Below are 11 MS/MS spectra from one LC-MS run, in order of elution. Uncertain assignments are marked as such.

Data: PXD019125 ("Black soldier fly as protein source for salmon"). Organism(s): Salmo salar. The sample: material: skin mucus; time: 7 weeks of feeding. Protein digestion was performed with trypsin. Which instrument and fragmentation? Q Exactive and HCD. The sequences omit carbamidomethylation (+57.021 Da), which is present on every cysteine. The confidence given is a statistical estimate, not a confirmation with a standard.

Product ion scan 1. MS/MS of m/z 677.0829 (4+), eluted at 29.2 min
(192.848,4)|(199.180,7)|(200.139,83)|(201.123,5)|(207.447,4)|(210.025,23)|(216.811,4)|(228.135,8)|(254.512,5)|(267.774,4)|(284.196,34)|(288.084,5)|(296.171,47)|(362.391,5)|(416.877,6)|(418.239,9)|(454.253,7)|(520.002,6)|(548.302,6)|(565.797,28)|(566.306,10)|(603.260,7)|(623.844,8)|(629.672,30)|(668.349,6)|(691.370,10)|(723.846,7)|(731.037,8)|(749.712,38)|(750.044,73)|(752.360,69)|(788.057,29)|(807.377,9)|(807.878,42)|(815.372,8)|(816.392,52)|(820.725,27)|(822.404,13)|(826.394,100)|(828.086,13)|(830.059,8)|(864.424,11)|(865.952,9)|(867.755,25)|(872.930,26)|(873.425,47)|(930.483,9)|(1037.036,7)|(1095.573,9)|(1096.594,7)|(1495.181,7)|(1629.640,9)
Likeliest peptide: NIDDGTSDRPYSHALVSGIDRYPR picked at isotope +1 (0.90)
Modifications: none; Taxon: Salmo salar
Ion assignments:
200.139 a2
228.135 b2
284.196 internal ALV
288.084 internal DDG
296.171 y4 2+
623.844 y11 2+
629.672 y16 3+
749.712 y20 3+
750.044 y20 3+ isotope
788.057 y21 3+
826.394 y22 3+
865.952 y15 2+
1095.573 y19 2+

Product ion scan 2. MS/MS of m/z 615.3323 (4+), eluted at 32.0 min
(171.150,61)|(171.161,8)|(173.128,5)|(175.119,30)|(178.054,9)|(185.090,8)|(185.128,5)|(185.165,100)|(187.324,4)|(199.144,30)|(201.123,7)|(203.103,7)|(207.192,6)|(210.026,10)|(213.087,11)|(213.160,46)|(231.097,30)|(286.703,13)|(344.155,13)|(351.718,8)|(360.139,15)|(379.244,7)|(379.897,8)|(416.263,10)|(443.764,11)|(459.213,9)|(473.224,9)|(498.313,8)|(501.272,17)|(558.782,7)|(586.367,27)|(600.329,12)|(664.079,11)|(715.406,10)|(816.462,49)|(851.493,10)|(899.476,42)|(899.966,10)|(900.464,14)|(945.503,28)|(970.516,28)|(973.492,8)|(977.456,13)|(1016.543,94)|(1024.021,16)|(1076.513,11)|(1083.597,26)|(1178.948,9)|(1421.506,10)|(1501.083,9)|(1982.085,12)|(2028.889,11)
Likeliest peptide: VVIVTEELVDGKVVSTSETKHTS picked at isotope +1 (0.90)
Modifications: none; Taxon: Salmo salar
Ion assignments:
171.150 a2
199.144 b2
344.155 y3
899.966 y17-H2O 2+
900.464 y17-NH3 2+
973.492 y18 2+
977.456 y9
1024.021 y19 2+
1076.513 y10

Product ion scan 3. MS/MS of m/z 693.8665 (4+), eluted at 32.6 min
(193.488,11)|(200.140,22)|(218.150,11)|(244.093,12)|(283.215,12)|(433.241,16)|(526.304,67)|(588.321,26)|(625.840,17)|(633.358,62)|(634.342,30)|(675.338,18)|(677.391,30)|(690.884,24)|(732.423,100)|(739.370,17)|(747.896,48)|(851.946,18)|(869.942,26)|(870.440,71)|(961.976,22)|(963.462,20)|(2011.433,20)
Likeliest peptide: TRPNRLVVDESLNEDNSVVSLSQAK picked at isotope +2 (0.90)
Modifications: none
Ion assignments:
200.140 y2-H2O
218.150 y2
244.093 internal NE
433.241 y4
526.304 b9 2+
633.358 y6
634.342 b11 2+
690.884 b12 2+
732.423 y7
869.942 b15 2+
870.440 b15 2+ isotope

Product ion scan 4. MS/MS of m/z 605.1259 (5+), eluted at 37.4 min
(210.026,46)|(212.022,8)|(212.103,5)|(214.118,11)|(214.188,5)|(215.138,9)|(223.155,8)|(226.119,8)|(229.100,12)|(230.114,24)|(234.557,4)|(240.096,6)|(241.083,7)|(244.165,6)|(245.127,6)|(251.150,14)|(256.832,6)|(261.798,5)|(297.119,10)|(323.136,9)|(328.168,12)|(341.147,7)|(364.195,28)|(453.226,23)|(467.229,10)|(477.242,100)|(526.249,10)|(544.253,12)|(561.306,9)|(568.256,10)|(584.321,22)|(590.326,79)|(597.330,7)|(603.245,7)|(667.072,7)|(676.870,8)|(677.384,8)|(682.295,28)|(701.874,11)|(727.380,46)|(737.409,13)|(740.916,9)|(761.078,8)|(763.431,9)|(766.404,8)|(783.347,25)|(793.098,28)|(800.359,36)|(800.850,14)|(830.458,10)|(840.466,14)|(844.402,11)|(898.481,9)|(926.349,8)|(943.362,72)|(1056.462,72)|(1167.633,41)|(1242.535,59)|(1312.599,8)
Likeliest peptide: VTQGQEPAHLMSLFKGKPMVIHLGGTSR picked at isotope +2 (0.90)
Modifications: none
Ion assignments:
245.127 y2-NH3
328.168 internal PMV
364.195 y7 2+
453.226 internal AHLM
477.242 y5
584.321 y11 2+
590.326 y6
676.870 y13 2+
727.380 y7
740.916 y14 2+
793.098 y22 3+
840.466 y8
1167.633 y11

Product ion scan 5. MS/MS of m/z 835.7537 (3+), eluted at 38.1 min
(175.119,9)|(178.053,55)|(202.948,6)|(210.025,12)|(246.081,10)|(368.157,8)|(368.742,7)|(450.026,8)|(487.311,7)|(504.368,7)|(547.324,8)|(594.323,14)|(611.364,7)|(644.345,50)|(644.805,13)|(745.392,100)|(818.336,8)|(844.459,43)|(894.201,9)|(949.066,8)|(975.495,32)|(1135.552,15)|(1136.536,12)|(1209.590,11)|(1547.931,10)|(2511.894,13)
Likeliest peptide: ITEHIKFDTGNLCMVTGGANLGR picked at isotope +1 (0.90)
Modifications: only the fixed ones
Ion assignments:
175.119 y1
368.157 internal TEH
594.323 b5
644.345 y7
745.392 y8
844.459 y9
975.495 y10
1136.536 y21-H2O 2+

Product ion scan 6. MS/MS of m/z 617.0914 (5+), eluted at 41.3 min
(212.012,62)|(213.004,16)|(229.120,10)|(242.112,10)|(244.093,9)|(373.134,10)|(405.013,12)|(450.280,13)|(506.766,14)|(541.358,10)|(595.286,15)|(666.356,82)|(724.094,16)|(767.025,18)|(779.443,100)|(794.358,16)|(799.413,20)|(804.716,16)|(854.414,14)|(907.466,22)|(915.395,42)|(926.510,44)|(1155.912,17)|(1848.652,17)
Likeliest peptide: STAGDTHLGGEDFDNRMVNHFISEFKR picked at isotope +1 (0.60)
Ion assignments:
242.112 b3-H2O
244.093 internal AGD
450.280 y3
666.356 y5
779.443 y6
926.510 y7

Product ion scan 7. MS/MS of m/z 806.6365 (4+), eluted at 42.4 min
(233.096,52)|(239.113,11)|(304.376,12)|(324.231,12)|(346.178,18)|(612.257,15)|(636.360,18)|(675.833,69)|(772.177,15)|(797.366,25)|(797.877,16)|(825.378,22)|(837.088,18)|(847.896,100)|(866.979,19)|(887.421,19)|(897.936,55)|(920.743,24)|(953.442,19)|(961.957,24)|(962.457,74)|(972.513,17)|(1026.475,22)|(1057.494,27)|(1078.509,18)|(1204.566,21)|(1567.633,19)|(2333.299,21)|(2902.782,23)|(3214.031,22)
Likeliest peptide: TMLVTHMQDLQEVTQDLHYENFRSER picked at isotope +3 (0.70) or TMLVTHMQDLQ[Deamidated]EVTQDLHYENFRSER picked at isotope +2 (0.15)
Ion assignments for the first candidate:
233.096 b2
239.113 internal TH
346.178 b3
675.833 y10 2+
797.366 y12 2+
847.896 y13 2+
953.442 y15-NH3 2+
961.957 y15 2+
962.457 y15 2+ isotope
1057.494 b9

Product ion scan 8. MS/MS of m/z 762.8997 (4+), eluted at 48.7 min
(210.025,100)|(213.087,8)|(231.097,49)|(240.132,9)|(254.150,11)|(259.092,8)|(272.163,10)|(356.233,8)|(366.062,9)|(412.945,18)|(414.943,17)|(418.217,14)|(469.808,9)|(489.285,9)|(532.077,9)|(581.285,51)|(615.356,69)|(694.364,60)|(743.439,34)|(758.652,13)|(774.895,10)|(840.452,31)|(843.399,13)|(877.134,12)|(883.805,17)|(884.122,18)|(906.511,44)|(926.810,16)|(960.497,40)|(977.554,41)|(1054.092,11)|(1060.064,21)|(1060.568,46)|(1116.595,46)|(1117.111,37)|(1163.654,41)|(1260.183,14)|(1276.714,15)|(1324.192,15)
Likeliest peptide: AVTEEGTQLSNEERNLLSVAYKNVVGAR picked at isotope +1 (0.90)
Modifications: none; Taxon: Salmo salar
Ion assignments:
254.150 b3-H2O
272.163 b3
489.285 y9 2+
615.356 y6
743.439 y7
906.511 y8
977.554 y9
1060.064 y19 2+
1060.568 y19 2+ isotope
1116.595 y20 2+
1163.654 y11
1276.714 y12
1324.192 y24 2+

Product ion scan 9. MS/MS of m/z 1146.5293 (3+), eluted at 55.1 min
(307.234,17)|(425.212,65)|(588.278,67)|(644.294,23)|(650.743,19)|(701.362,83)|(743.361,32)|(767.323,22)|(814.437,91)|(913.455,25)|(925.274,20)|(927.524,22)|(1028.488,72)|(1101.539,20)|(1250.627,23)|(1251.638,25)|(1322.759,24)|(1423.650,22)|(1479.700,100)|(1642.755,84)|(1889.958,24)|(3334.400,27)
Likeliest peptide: VEDGDKVAVDPSSYGQFYGGDCYLILYSYR picked at isotope +1 (0.90)
Modifications: only the fixed ones; Taxon: Salmo salar
Ion assignments:
425.212 y3
588.278 y4
644.294 b6
701.362 y5
743.361 b7
814.437 y6
913.455 b9
927.524 y7
1028.488 b10
1250.627 y9
1251.638 y9 isotope
1479.700 y12
1642.755 y13

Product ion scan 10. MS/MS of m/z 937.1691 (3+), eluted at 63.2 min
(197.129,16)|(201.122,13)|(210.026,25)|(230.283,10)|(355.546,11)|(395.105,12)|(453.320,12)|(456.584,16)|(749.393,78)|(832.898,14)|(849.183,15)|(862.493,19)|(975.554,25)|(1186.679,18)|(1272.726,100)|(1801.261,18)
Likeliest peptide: GTGKWTAISALEYGTPVTLIGEAVFAR picked at isotope +1 (0.60)
Ion assignments:
197.129 internal PV
201.122 internal IS
749.393 y7
862.493 y8
975.554 y9
1272.726 y12

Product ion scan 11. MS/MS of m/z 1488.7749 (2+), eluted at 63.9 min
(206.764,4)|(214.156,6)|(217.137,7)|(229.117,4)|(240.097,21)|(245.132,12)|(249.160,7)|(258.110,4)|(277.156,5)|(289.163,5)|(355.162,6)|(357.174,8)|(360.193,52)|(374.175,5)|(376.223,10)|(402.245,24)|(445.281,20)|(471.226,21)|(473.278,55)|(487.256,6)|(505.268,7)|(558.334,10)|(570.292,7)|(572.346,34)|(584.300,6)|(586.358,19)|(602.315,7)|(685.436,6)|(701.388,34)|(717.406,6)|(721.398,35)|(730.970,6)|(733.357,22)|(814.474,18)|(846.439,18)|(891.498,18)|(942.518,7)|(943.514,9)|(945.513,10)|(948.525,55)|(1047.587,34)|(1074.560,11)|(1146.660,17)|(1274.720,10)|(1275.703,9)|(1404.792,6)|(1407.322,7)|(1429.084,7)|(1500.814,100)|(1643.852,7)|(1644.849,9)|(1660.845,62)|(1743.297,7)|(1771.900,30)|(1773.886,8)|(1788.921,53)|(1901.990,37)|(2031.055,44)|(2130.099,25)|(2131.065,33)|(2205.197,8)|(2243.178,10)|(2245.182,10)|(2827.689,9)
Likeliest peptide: LMEPVYLVEIQCPEQVVGGIYGVLNR picked at isotope +1 (0.99)
Modifications: only the fixed ones; Taxon: Salmo salar
Ion assignments:
217.137 a2
229.117 internal VE
240.097 internal EQ-H2O
245.132 b2
249.160 internal YL-CO
258.110 internal EQ
277.156 internal YL
289.163 y2
355.162 internal PEQ
357.174 internal EQV
360.193 internal PVY
374.175 b3
376.223 internal VYL
402.245 y3
471.226 b4
473.278 internal PVYL
505.268 internal YLVE
558.334 y5
570.292 b5
572.346 internal PVYLV
701.388 internal PVYLVE
721.398 y6
733.357 b6
846.439 b7
891.498 y8
945.513 b8
948.525 y9
1047.587 y10
1074.560 b9
1146.660 y11
1274.720 y12
1500.814 y14
1660.845 y15
1788.921 y16
1901.990 y17
2130.099 y19
2243.178 y20